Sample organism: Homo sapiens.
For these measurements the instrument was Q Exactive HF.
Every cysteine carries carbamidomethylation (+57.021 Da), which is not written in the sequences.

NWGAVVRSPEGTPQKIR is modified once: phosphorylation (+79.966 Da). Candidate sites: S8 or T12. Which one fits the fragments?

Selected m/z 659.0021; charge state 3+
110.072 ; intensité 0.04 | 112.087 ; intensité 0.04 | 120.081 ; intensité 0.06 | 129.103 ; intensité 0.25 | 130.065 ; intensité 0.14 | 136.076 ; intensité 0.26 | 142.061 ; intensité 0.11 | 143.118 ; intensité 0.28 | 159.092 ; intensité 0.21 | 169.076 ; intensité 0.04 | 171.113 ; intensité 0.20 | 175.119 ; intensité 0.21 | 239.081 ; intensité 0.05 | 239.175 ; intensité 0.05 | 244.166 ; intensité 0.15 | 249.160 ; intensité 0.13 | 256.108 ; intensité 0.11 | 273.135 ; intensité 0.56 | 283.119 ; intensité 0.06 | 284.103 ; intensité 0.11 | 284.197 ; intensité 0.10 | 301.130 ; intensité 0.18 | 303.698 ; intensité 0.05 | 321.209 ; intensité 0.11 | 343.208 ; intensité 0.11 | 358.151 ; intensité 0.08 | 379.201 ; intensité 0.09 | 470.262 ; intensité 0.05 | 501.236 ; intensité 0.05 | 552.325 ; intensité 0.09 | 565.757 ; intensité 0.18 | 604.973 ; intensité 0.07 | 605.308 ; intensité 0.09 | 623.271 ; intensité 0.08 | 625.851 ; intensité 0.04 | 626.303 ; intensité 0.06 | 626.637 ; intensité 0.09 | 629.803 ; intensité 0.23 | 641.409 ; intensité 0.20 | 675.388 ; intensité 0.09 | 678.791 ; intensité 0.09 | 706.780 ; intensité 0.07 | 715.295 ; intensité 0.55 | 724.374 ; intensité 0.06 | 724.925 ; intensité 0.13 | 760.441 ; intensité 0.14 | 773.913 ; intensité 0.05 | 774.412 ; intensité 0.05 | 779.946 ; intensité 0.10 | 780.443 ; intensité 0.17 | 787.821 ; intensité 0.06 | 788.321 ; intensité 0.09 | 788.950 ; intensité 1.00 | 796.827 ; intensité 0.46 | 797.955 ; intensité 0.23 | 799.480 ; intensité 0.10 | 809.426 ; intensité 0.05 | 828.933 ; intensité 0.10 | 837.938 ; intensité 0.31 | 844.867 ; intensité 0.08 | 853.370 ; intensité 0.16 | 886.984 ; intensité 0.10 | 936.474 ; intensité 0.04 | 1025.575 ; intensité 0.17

When tested against y7 at 799.480 and y9 at 1025.575, the placement at S8 holds and the placement at T12 does not. The modification lies on S8, hence NWGAVVRS(ph)PEGTPQKIR.

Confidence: almost certain, 98%
Labelled peaks: 112.087 [immonium R-NH3] | 143.118 [internal-AV-CO] | 159.092 [immonium W] | 171.113 [internal-AV] | 175.119 [y1] | 273.135 [a2] | 283.119 [b2-H2O] | 284.103 [b2-NH3] | 301.130 [b2] | 321.209 [y5++] | 358.151 [b3] | 625.851 [y11-H3PO4++] | 641.409 [y5] | 675.388 [y12-H3PO4++] | 724.374 [y12++] | 724.925 [y13-H3PO4++] | 760.441 [y14-H3PO4++] | 773.913 [y13++] | 774.412 [y13++ isotope] | 788.950 [y15-H3PO4++] | 799.480 [y7] | 809.426 [y14++] | 828.933 [y15-H2O++] | 837.938 [y15++] | 1025.575 [y9]